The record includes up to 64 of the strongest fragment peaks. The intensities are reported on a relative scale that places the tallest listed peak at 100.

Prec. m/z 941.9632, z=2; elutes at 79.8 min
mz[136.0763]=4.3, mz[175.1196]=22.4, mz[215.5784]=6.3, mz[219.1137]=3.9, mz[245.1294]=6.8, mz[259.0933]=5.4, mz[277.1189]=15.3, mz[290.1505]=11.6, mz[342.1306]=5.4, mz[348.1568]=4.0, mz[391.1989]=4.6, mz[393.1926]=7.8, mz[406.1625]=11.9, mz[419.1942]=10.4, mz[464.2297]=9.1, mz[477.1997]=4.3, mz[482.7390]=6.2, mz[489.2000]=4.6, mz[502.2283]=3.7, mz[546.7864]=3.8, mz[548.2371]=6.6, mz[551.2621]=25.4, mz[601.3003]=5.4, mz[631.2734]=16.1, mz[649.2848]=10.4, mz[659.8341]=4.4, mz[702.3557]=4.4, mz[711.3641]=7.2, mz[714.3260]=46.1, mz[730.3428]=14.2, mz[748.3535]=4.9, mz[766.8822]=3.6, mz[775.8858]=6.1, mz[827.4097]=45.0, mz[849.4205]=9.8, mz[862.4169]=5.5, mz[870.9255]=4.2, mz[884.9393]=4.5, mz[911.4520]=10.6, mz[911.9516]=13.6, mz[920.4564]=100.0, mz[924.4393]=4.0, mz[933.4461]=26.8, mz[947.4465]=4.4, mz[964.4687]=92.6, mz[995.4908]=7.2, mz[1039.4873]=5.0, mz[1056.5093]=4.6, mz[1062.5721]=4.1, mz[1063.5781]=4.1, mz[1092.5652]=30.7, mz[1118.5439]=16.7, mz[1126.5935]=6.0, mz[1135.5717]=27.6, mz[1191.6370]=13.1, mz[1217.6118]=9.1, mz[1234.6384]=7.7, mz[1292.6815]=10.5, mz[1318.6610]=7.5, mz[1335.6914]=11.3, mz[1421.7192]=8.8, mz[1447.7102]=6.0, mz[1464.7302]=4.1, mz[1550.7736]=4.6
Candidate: AAFEETVK[Carbamyl]HLYSASMR
Assignment confidence: good
Modifications: carbamylation on K8
Elemental formula: C82H127N23O26S
Monoisotopic mass: 1881.9043 Da
Precursor error: +4.0 ppm
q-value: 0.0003
Protein match: DNA-directed RNA polymerase subunit Rpo1C (rpo1C, Q6LXI7)
Residues: 331-346
Precursor neutral mass: 1881.912 Da
Peak annotations: 175.1196 y1, 393.1926 y3, 464.2297 y4, 551.2621 y5, 714.3260 y6, 827.4097 y7, 964.4687 y8, 482.7390 y8^2+, 1135.5717 y9, 1234.6384 y10, 1335.6914 y11, 1464.7302 y12, 870.9255 y14^2+, 290.1505 b3, 419.1942 b4, 548.2371 b5, 649.2848 b6, 748.3535 b7, 1056.5093 b9, 947.4465 y8-NH3, 1118.5439 y9-NH3, 1217.6118 y10-NH3, 1318.6610 y11-NH3, 659.8341 y11-NH3^2+, 1447.7102 y12-NH3, 862.4169 y14-NH3^2+, 631.2734 b6-H2O, 730.3428 b7-H2O, 1039.4873 b9-NH3, 391.1989 a4, 933.4461 precursor-NH3^2+, 219.1137 int. AF, 259.0933 int. EE, 277.1189 int. FE, 348.1568 int. AFE, 406.1625 int. FEE, 477.1997 int. AFEE, 136.0763 Imm-Y

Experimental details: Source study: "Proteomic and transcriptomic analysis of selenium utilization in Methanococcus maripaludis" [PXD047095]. Sample origin: Methanococcus maripaludis. Sample conditions: strain: JJ (DSM 2067); genome: CP026606; material: cells; medium: McSe medium. Proteolysis: trypsin. How were the spectra acquired? On Q Exactive, using HCD.